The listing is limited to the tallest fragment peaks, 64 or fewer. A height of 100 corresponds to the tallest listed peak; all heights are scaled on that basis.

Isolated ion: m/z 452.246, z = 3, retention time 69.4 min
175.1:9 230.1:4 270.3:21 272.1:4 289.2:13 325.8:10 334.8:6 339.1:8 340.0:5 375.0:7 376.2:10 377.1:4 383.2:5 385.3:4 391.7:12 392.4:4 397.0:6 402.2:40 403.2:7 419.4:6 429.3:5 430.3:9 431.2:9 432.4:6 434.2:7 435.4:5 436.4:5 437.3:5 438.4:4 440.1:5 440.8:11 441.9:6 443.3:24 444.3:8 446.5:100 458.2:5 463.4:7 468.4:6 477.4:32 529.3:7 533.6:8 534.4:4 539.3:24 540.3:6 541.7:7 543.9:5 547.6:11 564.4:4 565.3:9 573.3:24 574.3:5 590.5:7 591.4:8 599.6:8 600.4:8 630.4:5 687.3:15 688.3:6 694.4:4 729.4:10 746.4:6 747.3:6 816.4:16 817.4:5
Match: [TMT6plex]-TLENEHLNR
Certainty: secure, 99%
Theoretical neutral mass: 1353.7204 Da | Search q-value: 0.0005
Peak annotations:
175.1 9 y1
230.1 4 none
270.3 21 y4++
272.1 4 y2-NH3
289.2 13 y2
325.8 10 y5-H2O++
334.8 6 y5++
339.1 8 none
340.0 5 none
375.0 7 none
376.2 10 none
377.1 4 none
383.2 5 none
385.3 4 none
391.7 12 y6++
392.4 4 none
397.0 6 none
402.2 40 y3
403.2 7 y3 M+1
419.4 6 none
429.3 5 none
430.3 9 none
431.2 9 none
432.4 6 none
434.2 7 none
435.4 5 none
436.4 5 none
437.3 5 none
438.4 4 none
440.1 5 none
440.8 11 none
441.9 6 none
443.3 24 none
444.3 8 none
446.5 100 prec-H2O+++
458.2 5 none
463.4 7 none
468.4 6 none
477.4 32 b6++
529.3 7 none
533.6 8 none
534.4 4 none
539.3 24 y4
540.3 6 y4 M+1
541.7 7 none
543.9 5 none
547.6 11 none
564.4 4 none
565.3 9 none
573.3 24 b3
574.3 5 b3 M+1
590.5 7 none
591.4 8 none
599.6 8 none
600.4 8 none
630.4 5 none
687.3 15 b4
688.3 6 b4 M+1
694.4 4 none
729.4 10 none
746.4 6 none
747.3 6 none
816.4 16 b5
817.4 5 b5 M+1

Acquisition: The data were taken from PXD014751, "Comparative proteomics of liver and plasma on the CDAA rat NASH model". Species: Rattus norvegicus. Sample conditions: strain: Han Wistar (RjHan:WI); time: 12 weeks on diet; diet: CDAA and CSAA animals mixed in one TMT plex. The peptides result from digestion with trypsin. How were the spectra acquired? On Orbitrap Fusion Lumos, using CID. Low-resolution MS/MS; allow 0.5 m/z on fragment masses.